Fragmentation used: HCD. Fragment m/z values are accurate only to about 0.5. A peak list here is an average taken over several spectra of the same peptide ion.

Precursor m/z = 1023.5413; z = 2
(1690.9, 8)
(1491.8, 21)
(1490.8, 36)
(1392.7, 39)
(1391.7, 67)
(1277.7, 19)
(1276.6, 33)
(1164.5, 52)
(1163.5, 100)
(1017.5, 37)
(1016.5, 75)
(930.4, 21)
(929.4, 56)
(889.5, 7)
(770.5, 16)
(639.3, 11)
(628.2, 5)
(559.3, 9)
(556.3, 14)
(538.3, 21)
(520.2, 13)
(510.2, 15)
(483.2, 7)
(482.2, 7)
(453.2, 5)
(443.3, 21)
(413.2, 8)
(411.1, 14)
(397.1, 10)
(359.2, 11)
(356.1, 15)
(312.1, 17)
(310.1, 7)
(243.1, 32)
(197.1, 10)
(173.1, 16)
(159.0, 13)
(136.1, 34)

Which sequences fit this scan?
ELLSLVDIFSPNETELAR
Chance of being right: 0.99
Not ruled out: none

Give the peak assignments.
b2 = 243.1 | b3 = 356.1 | y3 = 359.2 | b4 = 443.3 | b5-H2O = 538.3 | b5 = 556.3 | b7 = 770.5 | y8 = 929.4 | y8 M+1 = 930.4 | y9 = 1016.5 | y9 M+1 = 1017.5 | y10 = 1163.5 | y10 M+1 = 1164.5 | y11 = 1276.6 | y11 M+1 = 1277.7 | y12 = 1391.7 | y12 M+1 = 1392.7 | y13 = 1490.8 | y13 M+1 = 1491.8 | y15 = 1690.9

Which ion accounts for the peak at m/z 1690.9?
What appears at m/z 1690.9 is y15, namely the last 15 residues (SLVDIFSPNETELAR), charge 1+.

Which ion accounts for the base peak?
The peak at m/z 1163.5 is assigned to y10, which represents the last 10 residues (FSPNETELAR), charge 1+.